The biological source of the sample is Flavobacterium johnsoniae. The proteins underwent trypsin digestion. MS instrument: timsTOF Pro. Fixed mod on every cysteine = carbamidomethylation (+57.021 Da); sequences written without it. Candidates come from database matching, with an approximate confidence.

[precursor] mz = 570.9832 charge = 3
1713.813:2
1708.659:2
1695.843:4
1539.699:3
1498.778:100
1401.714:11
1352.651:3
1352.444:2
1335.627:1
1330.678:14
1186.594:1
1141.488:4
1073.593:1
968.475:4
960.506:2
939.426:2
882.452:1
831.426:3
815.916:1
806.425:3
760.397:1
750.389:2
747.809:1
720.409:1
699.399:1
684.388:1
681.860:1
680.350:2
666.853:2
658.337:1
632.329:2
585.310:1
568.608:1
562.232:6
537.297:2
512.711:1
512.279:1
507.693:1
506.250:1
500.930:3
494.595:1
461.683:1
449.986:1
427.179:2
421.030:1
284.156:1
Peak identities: {"632.329": "y5+", "760.397": "y6+ +Q", "831.426": "y7+ +A", "1330.678": "y11+", "1401.714": "y12+ +A", "1498.778": "y13+ +P", "806.425": "y14++ +I"}
Putative IDs:
- VIPAEEIKAQEELNK [very high]
Modified residues: none | Molecular formula: C75H127N19O26 | Calculated mass: 1709.9200 Da | Intensity explained: 65% | Bonds covered: 7 of 14 | Source protein: Phospholipid/glycerol acyltransferase domain-containing protein (SAMN05444388_105142, A0A1M5NVM8) | Location: 249-263 | Species: Flavobacterium johnsoniae | Neutral mass: 1709.928 Da | Residues the ladder does not order: E5-K8, E11-K15